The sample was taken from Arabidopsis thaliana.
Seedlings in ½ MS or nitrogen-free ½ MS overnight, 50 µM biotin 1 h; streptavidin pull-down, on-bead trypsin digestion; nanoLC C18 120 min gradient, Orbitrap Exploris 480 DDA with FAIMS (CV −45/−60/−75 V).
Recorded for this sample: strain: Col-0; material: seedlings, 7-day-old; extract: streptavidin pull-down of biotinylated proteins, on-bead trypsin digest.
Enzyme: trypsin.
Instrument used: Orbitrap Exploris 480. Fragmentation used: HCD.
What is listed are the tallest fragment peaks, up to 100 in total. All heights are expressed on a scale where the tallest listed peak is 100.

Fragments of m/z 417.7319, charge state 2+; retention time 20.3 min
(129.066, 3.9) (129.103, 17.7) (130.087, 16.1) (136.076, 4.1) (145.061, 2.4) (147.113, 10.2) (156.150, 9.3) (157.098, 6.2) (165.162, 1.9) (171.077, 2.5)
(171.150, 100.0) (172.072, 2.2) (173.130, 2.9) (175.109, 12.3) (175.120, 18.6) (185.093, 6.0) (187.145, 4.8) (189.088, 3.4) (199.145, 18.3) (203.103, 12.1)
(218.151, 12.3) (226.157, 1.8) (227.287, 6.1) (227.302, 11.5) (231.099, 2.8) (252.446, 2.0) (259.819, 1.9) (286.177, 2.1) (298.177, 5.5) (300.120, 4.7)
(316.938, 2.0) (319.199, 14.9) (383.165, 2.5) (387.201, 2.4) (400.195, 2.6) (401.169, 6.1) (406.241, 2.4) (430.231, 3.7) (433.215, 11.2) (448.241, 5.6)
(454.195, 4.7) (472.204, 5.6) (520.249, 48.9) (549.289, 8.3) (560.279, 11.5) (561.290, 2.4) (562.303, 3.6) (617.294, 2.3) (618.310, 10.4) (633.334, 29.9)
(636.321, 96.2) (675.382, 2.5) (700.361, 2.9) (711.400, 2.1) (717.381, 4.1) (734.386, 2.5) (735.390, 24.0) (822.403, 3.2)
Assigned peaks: {"171.150": "a2+", "636.321": "y6+", "735.390": "y7+", "199.145": "b2+", "129.103": "y1-H2O+", "130.087": "y1-NH3+", "319.199": "y3+", "218.151": "y2+", "203.103": "int. TE-CO", "618.310": "y6-H2O+", "147.113": "y1+", "549.289": "y5+", "448.241": "y4+", "717.381": "y7-H2O+", "430.231": "y4-H2O+", "189.088": "int. ST", "231.099": "int. TE", "171.077": "int. ST-H2O", "286.177": "b3+"}
Best candidate: VVSTETAK
Estimated confidence: very strong, 99%
Modified residues: none
Formula: C35H63N9O14
Error: -0.2 ppm
Share of listed intensity explained: 58%
Order not shown by the fragments: none